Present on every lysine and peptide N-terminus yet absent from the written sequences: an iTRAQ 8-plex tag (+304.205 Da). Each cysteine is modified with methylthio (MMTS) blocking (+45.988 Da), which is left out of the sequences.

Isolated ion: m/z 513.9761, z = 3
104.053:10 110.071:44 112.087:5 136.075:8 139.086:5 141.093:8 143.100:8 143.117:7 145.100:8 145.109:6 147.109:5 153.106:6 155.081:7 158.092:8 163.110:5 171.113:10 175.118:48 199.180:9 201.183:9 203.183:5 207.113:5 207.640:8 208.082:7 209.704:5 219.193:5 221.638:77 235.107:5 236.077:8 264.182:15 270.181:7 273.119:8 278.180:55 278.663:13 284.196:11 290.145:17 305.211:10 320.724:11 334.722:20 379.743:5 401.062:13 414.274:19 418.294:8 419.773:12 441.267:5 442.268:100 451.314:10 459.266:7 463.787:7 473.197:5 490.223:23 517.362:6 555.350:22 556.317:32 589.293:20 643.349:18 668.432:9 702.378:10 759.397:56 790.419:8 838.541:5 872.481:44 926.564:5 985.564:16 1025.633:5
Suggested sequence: HLLLGLVAEDR (confident)
PTMs: only the fixed ones | Molecular formula: C62[13C]7H118N19[15N]O19 | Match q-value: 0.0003 | Precursor neutral mass: 1538.906 Da
Matched peaks: b1 = 442.268, b1(2+) = 221.638, y7 = 759.397, b2(2+) = 278.180, y1 = 175.118, y8 = 872.481, H immonium = 110.071, y4 = 490.223, b2 = 555.350, y5 = 589.293, b3(2+) = 334.722, a1 = 414.274, y2 = 290.145, y9 = 985.564, b5(2+) = 419.773, internal LLG = 284.196, y6 = 702.378, internal LG = 171.113, tag ion = 305.211, b3 = 668.432, y2-NH3 = 273.119, y1-NH3 = 158.092, internal LG-CO = 143.117, internal GLV = 270.181, b5 = 838.541, R-NH3 immonium = 112.087, y4-NH3 = 473.197

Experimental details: In terms of species, the sample is from Triticum aestivum. Sample details: strain: near-isogenic line pair qDSI.4B.1-8; material: flag leaf; time: 7 days after anthesis; fraction: 8. Digestion enzyme: trypsin. The instrument in this experiment was Q Exactive HF.